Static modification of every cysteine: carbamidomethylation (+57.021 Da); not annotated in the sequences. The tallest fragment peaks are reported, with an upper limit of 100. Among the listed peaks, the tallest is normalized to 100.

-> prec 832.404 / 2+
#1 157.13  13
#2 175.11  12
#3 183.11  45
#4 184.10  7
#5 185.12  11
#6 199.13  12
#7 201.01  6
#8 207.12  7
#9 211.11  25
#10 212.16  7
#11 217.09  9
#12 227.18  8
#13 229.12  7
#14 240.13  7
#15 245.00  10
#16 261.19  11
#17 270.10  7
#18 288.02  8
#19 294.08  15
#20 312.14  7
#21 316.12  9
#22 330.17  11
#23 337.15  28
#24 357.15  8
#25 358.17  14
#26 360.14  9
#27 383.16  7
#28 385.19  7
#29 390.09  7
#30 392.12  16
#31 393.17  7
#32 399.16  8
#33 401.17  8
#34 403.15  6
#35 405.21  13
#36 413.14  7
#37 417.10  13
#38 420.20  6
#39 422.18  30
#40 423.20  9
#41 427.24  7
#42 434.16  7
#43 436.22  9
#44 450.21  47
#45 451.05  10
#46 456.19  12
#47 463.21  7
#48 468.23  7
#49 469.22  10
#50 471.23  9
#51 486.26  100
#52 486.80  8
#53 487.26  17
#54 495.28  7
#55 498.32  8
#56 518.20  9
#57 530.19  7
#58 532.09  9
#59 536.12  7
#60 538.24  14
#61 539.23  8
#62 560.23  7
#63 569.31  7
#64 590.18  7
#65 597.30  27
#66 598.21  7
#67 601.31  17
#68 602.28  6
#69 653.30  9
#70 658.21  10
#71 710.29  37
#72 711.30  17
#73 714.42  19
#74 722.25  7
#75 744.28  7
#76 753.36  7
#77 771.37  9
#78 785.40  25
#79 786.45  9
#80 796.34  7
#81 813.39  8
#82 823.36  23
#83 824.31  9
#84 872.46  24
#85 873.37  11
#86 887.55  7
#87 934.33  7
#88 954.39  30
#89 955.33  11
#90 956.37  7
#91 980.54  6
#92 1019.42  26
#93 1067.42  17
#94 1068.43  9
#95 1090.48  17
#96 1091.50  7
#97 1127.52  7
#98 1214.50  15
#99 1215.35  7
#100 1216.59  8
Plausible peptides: {"(-17.03)-QQPIFLMIGDDEFK": "very strong"}
PTMs: cyclisation to pyroglutamate on the N-terminus
Elemental formula: C77H114N16O23S
Intensity explained: 29%
Bonds covered: 10 of 13
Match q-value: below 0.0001
Order not shown by the fragments: Q1-Q2, M7-I8, F13-K14
Identified fragments:
240.13 → b2
294.08 → y2
337.15 → b3
405.21 → y3-H2O
422.18 → a4
423.20 → y3
450.21 → b4
451.05 → b4 iso1
538.24 → y4
569.31 → a5
597.30 → b5
598.21 → b5 iso1
653.30 → y5
710.29 → y6
711.30 → y6 iso1
813.39 → a7
954.39 → y8
955.33 → y8 iso1
1067.42 → y9
1068.43 → y9 iso1
1214.50 → y10
1215.35 → y10 iso1

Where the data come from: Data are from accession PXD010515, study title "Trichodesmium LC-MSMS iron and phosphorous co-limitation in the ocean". The sample is from Trichodesmium erythraeum IMS101. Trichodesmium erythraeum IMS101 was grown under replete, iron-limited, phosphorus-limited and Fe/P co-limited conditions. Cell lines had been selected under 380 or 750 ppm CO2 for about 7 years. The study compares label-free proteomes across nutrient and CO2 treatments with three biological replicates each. Experimental condition: strain: IMS101. Proteins were subjected to digestion with trypsin. These spectra were measured on Orbitrap Fusion. Low-resolution MS/MS; allow 0.5 m/z on fragment masses.